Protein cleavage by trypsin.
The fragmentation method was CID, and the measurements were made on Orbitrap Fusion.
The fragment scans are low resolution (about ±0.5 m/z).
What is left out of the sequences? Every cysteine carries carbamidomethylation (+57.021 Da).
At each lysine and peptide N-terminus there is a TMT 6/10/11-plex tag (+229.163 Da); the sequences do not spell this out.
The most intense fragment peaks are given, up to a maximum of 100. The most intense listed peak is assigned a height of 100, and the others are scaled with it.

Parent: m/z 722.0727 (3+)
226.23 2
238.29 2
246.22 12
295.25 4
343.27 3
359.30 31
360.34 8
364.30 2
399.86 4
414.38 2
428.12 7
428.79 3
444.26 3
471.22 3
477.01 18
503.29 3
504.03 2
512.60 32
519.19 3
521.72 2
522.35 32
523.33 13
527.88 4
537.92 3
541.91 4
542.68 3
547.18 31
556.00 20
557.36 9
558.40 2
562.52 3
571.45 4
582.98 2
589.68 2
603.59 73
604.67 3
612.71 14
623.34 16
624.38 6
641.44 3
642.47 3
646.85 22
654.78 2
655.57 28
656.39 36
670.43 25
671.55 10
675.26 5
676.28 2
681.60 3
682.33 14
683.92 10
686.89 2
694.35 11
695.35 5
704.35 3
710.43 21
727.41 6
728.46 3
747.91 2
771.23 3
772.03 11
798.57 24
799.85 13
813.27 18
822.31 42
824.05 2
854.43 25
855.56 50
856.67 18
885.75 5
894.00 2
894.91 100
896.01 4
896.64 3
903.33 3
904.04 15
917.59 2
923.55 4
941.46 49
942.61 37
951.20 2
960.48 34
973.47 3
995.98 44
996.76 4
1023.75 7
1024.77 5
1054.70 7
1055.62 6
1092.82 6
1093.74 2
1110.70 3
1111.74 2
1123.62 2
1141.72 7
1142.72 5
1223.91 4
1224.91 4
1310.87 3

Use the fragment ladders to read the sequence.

Charge 3+ and m/z 722.0727 put the neutral mass of the precursor at 2163.196 Da.

y series from the C-terminal end, starting value H2O + H+ (19.018):
y2 246.22: +227.20 = a gap, perhaps A + R, or L/I + N, or Q + V
y3 359.30: +113.08 = L/I
y4 522.35: +163.05 = Y
y5 623.34: +100.99 = T
y6 694.35: +71.01 = A
y7 854.43: +160.08 = C(+57.02)
y8 941.46: +87.03 = S
y10 1141.72: +200.26 = a gap, perhaps A + E, or L/I + S, or T + V
MH+ exceeds the last y ion by 1022.48, corresponding to a stretch that the mass alone does not identify

Reading from the N-terminal end, the b series starts at a proton (1.007):
b1 343.27: +342.26 = L/I with the terminal +229.16
b2 444.26: +100.99 = T
b3 557.36: +113.10 = L/I
b4 670.43: +113.07 = L/I
b? 798.57: +128.14 = a gap, perhaps Q, or A + G
b? 855.56: +56.99 = G
b? 1023.75: +168.19 = a gap, perhaps A + P
b? 1110.70: +86.95 = S
b? 1223.91: +113.21 = L/I
b? 1310.87: +86.96 = S

From these steps alone: LTLL{128.14}G{168.19}SLSCATYL{227.20}. L is written for L/I.

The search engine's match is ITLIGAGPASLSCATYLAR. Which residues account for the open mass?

128.14 Da is GA, whose residues add up to 128.059.
168.19 Da is PA, whose residues add up to 168.090.
227.20 Da is AR, whose residues add up to 227.138.
The whole peptide comes to 2163.192 Da, against 2163.196 measured.

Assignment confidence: 99%
Peak labels: 246.22 [y2], 343.27 [b1], 359.30 [y3], 360.34 [y3 13C], 444.26 [b2], 477.01 [b8^2], 512.60 [b9^2], 522.35 [y4], 523.33 [y4 13C], 527.88 [y9^2], 547.18 [b10-H2O^2], 556.00 [b10^2], 557.36 [b3], 558.40 [b3 13C], 571.45 [y10^2], 603.59 [b11-H2O^2], 612.71 [b11^2], 623.34 [y5], 624.38 [y5 13C], 655.57 [y12^2], 656.39 [b12^2], 670.43 [b4], 671.55 [b4 13C], 683.92 [y13^2], 694.35 [y6], 695.35 [y6 13C], 710.43 [y14-H2O^2 or b5-NH3], 747.91 [y15^2], 798.57 [b6], 822.31 [b15^2], 854.43 [y7], 855.56 [b7], 856.67 [b7 13C], 923.55 [y8-H2O], 941.46 [y8], 942.61 [y8 13C], 960.48 [b17^2], 995.98 [b18^2], 1023.75 [b9], 1024.77 [b9 13C], 1110.70 [b10], 1111.74 [b10 13C], 1141.72 [y10], 1142.72 [y10 13C], 1223.91 [b11], 1310.87 [b12]